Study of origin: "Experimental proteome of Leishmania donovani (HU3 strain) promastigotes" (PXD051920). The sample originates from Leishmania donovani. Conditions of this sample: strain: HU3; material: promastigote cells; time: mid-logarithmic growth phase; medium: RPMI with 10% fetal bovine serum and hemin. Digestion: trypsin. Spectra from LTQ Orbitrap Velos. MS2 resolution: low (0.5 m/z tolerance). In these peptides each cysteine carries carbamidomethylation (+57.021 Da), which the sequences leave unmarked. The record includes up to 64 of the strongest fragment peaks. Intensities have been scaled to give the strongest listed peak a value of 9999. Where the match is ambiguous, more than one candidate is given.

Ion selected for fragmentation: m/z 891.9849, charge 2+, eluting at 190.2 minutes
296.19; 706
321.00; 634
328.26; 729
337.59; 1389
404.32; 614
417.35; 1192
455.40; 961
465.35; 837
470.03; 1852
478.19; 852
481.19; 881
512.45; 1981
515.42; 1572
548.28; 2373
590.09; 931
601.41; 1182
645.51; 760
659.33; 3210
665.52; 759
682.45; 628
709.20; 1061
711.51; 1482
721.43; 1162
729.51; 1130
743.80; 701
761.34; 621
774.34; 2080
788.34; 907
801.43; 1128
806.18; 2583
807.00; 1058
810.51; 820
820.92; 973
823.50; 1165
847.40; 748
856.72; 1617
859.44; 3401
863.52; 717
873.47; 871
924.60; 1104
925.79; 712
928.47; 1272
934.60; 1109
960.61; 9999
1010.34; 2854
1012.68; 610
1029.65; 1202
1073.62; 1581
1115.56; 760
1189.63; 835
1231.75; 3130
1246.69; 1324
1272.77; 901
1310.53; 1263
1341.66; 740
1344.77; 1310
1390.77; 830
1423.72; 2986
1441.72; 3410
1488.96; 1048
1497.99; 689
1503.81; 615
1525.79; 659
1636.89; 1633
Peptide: LDLPLGTITSLFSDYK 0.99
Mods: none; Calculated mass: 1781.9451 Da; Mass error: +5.7 ppm; Share of listed intensity explained: 41%; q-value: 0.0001; Protein: Prolyl endopeptidase (CGC20_18710, A0A3Q8IJI4); Protein positions: 370-385; Organism: Leishmania donovani; Residues the ladder does not order: L1-L3, G6-T7, S10-L11, S13-Y15
Ions assigned:
| m/z | ion |
|---|---|
| 512.45 | y4 |
| 659.33 | y5 |
| 682.45 | a7 |
| 721.43 | y13^2 |
| 823.50 | b8 |
| 859.44 | y7 |
| 924.60 | b9 |
| 925.79 | b9 M+1 |
| 960.61 | y8 |
| 1073.62 | y9 |
| 1231.75 | y11 |
| 1344.77 | y12 |
| 1423.72 | y13-H2O |
| 1441.72 | y13 |
| 1636.89 | b15 |